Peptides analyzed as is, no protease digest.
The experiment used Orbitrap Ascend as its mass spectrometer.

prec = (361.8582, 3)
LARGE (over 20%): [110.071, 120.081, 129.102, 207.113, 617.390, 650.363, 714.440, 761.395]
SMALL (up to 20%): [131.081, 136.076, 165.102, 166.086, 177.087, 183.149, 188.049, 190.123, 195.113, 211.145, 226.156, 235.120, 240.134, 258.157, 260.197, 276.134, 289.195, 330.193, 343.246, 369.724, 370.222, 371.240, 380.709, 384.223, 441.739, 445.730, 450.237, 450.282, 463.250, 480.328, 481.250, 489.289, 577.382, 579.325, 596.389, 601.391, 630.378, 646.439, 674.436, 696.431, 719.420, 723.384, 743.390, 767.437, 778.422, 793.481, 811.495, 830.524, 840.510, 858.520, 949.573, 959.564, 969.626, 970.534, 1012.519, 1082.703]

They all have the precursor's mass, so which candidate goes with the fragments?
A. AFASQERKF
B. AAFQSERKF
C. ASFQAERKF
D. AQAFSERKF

C, namely ASFQAERKF. Compare the matched b and y ions: 4 for A, 4 for B, 7 for C and 4 for D.

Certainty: almost certain
Interpreted peaks:
120.081 imm. F
650.363 y5
761.395 y6-17
778.422 y6
579.325 y4
380.709 y6-18^2+
463.250 y7^2+
166.086 y1
1012.519 y8
450.282 y3
131.081 a2